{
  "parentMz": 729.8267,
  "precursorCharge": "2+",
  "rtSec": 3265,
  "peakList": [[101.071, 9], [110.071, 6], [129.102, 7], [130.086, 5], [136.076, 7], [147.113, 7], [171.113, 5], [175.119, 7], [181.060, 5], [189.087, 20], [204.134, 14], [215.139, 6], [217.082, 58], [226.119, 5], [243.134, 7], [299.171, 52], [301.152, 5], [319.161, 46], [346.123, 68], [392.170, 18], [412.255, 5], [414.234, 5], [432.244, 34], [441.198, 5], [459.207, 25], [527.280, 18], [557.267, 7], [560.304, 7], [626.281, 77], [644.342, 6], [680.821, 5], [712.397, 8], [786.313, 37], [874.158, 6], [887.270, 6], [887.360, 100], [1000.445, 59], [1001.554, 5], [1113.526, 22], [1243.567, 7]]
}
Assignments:
175.119: y1 +R
392.170: y3 +C(cam)G
626.281: y5 +PH
786.313: y6 +C(cam)
887.360: y7 +T
1000.445: y8 +L
1113.526: y9 +L
557.267: y9++
217.082: b2 +SE
346.123: b3 +E
459.207: b4 +L
441.198: b4-H2O
189.087: a2
215.139: internal LT
243.134: internal EL
110.071: imm H
Proposed peptide: SEELLTC(cam)PHC(cam)GR, very strong, 99%
Modifications: carbamidomethylation on C7 and carbamidomethylation on C10; Elemental formula: C58H95N19O21S2; Monoisotopic mass: 1457.6391 Da; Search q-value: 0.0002

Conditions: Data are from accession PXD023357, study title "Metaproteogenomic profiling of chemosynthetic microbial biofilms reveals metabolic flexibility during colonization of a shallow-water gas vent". Experimental condition: organism: microbial mat metagenome (Epsilon- and Gammaproteobacteria); material: filamentous microbial biofilm; setting: shallow-water marine gas vent, about 3 m depth; extract: total protein, Laemmli buffer and urea, in-gel trypsin digest; method: label-free nanoLC-MS/MS, C18, Q Exactive HF, data-dependent acquisition. Proteins were proteolysed with trypsin.